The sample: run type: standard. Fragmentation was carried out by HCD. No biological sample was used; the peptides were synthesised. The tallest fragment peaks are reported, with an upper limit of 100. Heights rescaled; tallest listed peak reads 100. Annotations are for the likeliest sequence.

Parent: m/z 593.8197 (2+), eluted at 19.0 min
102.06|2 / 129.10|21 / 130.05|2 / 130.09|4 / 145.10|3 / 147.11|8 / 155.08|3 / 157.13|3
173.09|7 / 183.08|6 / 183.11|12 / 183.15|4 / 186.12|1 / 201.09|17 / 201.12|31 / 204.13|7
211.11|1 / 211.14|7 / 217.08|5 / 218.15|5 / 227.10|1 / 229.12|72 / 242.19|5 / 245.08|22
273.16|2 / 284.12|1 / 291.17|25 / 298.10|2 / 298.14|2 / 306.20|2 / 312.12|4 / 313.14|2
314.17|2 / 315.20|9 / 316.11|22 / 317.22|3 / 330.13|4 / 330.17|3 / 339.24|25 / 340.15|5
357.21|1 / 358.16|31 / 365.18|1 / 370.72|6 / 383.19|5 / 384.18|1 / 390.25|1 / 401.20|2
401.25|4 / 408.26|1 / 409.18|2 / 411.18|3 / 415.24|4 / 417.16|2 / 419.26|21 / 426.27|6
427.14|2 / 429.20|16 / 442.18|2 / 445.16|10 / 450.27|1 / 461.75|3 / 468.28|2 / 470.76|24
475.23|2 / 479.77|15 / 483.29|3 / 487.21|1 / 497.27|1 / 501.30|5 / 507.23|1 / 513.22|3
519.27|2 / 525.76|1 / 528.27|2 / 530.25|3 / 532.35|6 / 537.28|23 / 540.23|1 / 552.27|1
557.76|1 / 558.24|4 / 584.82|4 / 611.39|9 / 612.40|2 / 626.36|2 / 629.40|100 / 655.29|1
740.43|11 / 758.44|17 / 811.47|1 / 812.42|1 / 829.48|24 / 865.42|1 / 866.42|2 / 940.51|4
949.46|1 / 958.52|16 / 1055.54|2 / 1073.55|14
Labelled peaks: y1 +K 147.11; y2 +G 204.13; y3 +S 291.17; y4 +K 419.26; y5 +L 532.35; y6 +P 629.40; y6²⁺ 315.20; y7 +E 758.44; y8 +A 829.48; y8²⁺ 415.24; y9 +E 958.52; y9²⁺ 479.77; y10 +D 1073.55; y10²⁺ 537.28; b2 +LD 229.12; b3 +E 358.16; b4 +A 429.20; b5 +E 558.24; b6 +P 655.29; y1-H2O 129.10; y1-NH3 130.09; y2-H2O 186.12; y3-H2O 273.16; y4-H2O 401.25; y6-H2O 611.39; y6-H2O²⁺ 306.20; y7-H2O 740.43; y7-H2O²⁺ 370.72; y8-H2O 811.47; y9-H2O 940.51; y9-H2O²⁺ 470.76; y10-H2O 1055.54; y10-H2O²⁺ 528.27; b2-H2O 211.11; b3-H2O 340.15; b5-H2O 540.23; a2 201.12; a3 330.17; a4 401.20; a5 530.25; parent-H2O²⁺ 584.82; EA-CO internal 173.09; EA-H2O internal 183.08; PL-CO internal 183.15; EA internal 201.09; PL internal 211.14; DE-CO internal 217.08; EP internal 227.10; LK internal 242.19; DE internal 245.08; DEA-H2O internal 298.10; AEP internal 298.14; EAE-H2O internal 312.12; DEA internal 316.11; EAE internal 330.13; PLK internal 339.24; PLKS internal 426.27; DEAE internal 445.16; EPLK internal 468.28; PLKSG internal 483.29; Imm-E 102.06
Likeliest peptide: LDEAEPLKSGK
Probability correct: 0.99
Modifications: none; Molecular formula: C51H87N13O19; Theoretical neutral mass: 1185.6241 Da; Precursor mass error: +0.6 ppm; Intensity explained: 89%; Cleavages seen: 10 of 10; Measured neutral mass: 1185.625 Da